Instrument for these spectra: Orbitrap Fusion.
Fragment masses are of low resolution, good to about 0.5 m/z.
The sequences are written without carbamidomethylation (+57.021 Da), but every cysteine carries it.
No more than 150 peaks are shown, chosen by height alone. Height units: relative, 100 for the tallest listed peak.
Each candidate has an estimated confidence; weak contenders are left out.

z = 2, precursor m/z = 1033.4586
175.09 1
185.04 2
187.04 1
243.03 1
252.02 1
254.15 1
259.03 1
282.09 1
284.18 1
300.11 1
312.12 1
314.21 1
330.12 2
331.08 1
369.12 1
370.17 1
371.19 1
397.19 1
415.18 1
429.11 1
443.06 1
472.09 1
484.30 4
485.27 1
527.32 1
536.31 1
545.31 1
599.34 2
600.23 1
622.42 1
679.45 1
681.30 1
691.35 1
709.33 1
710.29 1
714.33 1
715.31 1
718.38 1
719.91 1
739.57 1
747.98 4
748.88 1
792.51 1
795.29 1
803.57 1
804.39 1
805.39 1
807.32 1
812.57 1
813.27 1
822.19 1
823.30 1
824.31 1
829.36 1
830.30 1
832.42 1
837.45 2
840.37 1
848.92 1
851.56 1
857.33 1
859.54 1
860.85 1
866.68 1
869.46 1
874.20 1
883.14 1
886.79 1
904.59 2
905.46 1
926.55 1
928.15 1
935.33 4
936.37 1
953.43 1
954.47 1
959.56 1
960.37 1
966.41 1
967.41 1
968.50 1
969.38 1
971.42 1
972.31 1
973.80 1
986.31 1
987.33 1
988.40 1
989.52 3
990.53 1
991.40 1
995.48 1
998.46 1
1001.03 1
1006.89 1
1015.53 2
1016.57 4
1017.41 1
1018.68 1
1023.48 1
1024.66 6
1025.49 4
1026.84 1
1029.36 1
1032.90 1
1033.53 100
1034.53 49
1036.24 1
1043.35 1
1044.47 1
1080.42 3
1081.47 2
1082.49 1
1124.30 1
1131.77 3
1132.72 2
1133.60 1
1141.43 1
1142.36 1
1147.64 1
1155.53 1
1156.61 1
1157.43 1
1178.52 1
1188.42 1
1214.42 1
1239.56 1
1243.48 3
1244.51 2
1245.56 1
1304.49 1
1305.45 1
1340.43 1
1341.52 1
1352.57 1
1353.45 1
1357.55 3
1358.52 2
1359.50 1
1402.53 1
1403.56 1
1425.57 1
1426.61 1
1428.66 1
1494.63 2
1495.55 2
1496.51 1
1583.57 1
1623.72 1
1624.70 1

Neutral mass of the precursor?
2064.903 Da, which is the difference m/z − 1.00728 multiplied by 2.

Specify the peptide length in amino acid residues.
Peptide length = 18 residues.

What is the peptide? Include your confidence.
EEAIEHNYGGHDDDLSVR[+10.0083] (prob. 0.99)

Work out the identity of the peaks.
* 1024.66 = precursor-H2O++
* 484.30 = y4
* 747.98 = y13++
* 1080.42 = y10
* 1357.55 = y12
* 1243.48 = y11
* 1244.51 = y11 isotope
* 599.34 = y5
* 1358.52 = y12 isotope
* 1081.47 = y10 isotope
* 904.59 = y16++
* 1495.55 = y13 isotope
* 185.04 = y1
* 330.12 = b3
* 1494.63 = y13
* 714.33 = y6
* 812.57 = y14++
* 312.12 = b3-H2O
* 823.30 = b7
* 681.30 = a6
* 1023.48 = y9
* 259.03 = b2
* 709.33 = b6
* 485.27 = y4 isotope
* 966.41 = y8
* 1623.72 = y14
* 829.36 = y7
* 371.19 = y3
* 715.31 = y6 isotope
* 415.18 = a4
* 1624.70 = y14 isotope
* 805.39 = b7-H2O
* 679.45 = y12++
* 986.31 = b8
* 284.18 = y2
* 691.35 = b6-H2O
* 1043.35 = b9
* 600.23 = y5 isotope
* 967.41 = y8 isotope
* 710.29 = b6 isotope
* 1352.57 = b12
* 622.42 = y11++
* 830.30 = y7 isotope
* 443.06 = b4
* 795.29 = a7

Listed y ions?
y1, y2, y3, y4, y5, y6, y7, y8, y9, y10, y11, y12, y13, y14 and y16.

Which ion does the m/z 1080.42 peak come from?
m/z 1080.42 is assigned as y10, that is, the last 10 residues (GGHDDDLSVR), charge 1+.

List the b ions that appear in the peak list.
b2, b3, b4, b6, b7, b8, b9 and b12.